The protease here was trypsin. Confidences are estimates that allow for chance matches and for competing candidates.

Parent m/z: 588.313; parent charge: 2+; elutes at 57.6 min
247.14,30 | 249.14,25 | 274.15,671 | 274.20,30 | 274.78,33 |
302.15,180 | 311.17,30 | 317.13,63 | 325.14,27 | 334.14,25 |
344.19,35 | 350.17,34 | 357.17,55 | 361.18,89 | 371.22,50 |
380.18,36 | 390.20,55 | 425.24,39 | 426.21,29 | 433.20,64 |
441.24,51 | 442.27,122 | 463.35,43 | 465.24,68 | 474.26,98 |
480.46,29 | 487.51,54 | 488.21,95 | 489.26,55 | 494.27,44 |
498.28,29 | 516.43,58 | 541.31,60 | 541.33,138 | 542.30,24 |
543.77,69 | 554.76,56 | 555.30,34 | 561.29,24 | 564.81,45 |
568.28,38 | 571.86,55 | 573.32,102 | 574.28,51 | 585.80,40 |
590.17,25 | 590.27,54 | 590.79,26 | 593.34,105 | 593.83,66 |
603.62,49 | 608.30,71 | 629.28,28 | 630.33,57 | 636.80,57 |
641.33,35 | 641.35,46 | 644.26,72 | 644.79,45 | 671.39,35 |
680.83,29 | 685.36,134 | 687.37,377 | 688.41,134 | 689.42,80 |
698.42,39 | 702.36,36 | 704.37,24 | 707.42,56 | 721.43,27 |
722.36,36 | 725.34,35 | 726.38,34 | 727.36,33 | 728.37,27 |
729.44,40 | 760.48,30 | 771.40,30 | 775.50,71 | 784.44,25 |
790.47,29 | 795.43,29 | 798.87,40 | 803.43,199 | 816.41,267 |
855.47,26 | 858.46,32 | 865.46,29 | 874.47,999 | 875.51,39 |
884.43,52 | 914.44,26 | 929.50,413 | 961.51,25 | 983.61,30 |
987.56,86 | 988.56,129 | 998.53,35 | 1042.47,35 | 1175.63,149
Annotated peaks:
mz,ion
442.27,y4
541.33,y5 +V
688.41,y6 +F
803.43,y7 +D
874.47,y8 +A
987.56,y9 +I
302.15,b2 +[Carbamidomethyl]-MI
488.21,b4 +AD
671.39,y6-NH3
274.15,a2
433.20,int ADFV
Best candidate: [Carbamidomethyl]-MIADFVPVAR [80%] / M[Carbamidomethyl]IADFVPVAR [5%]
Localization is not certain.